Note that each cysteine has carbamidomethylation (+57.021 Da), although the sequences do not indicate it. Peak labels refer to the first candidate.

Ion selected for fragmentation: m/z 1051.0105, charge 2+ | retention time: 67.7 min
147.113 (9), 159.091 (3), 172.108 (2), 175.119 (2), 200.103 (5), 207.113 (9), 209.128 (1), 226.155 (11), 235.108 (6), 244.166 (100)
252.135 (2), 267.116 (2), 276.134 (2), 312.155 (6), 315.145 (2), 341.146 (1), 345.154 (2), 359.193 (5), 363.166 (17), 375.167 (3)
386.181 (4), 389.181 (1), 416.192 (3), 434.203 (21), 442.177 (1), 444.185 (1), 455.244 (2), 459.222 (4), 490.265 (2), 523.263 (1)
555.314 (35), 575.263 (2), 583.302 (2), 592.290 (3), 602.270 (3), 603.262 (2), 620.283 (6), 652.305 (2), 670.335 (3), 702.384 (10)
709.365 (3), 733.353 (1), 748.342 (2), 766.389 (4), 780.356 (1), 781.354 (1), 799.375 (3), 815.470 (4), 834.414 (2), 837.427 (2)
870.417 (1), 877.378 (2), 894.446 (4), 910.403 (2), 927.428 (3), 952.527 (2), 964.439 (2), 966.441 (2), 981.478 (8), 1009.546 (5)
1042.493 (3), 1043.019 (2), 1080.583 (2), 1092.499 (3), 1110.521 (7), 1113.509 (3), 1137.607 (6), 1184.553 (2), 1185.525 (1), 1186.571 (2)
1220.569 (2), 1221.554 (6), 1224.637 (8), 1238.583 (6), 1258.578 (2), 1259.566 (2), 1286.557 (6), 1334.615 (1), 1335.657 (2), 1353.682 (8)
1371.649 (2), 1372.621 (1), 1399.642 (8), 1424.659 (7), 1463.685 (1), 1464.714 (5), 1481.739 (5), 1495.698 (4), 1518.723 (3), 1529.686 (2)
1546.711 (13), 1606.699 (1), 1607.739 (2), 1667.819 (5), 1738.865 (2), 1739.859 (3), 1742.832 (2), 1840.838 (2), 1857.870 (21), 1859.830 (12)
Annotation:
mz,ion
147.11,y1
244.17,y2
359.19,y3
555.31,y5
702.38,y6
815.47,y7
952.53,y8
1009.55,y9
1080.58,y10
1137.61,y11
1224.64,y12
1353.68,y13
1481.74,y14
1667.82,y15
834.41,y15++
1738.87,y16
235.11,b2
363.17,b3
434.20,b4
620.28,b5
748.34,b6
877.38,b7
1286.56,b12
1399.64,b13
1546.71,b14
1742.83,b16
1857.87,b17
226.16,y2-H2O
1464.71,y14-NH3
345.15,b3-H2O
416.19,b4-H2O
602.27,b5-H2O
603.26,b5-NH3
1529.69,b14-NH3
1840.84,b17-NH3
207.11,a2
592.29,a5
1371.65,a13
1518.72,a14
1042.49,precursor-NH3++
172.11,int QA-CO
200.10,int QA
276.13,int FQ
312.16,int PVD
315.15,int WQ
386.18,int QAW
444.19,int WQE
459.22,int FPVD
159.09,imm W
1739.86,y16 13C
What it could be:
  SFQAWQESGAGHLFPVDPK: very high
Modifications: none; Elemental formula: C97H137N25O28; Monoisotopic mass: 2100.0065 Da; Share of listed intensity explained: 74%; Cleavages seen: 16 of 18; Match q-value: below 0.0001; Protein: MRPL25 domain-containing protein (Esi_0058_0050, D7G4S4); Residues: 81-99

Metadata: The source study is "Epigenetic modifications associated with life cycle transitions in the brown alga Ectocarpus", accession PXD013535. The sample material stems from Ectocarpus siliculosus. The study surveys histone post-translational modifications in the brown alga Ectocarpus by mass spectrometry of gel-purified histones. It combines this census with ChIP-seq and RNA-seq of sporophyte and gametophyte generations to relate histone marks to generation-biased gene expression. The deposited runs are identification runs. The sample: strain: Ec32; material: histones from isolated nuclei; extract: acid-extracted histones, SDS-PAGE gel band, protease digest. The proteins underwent trypsin digestion. Peptides were fragmented with HCD and the spectra were recorded on Q Exactive HF-X.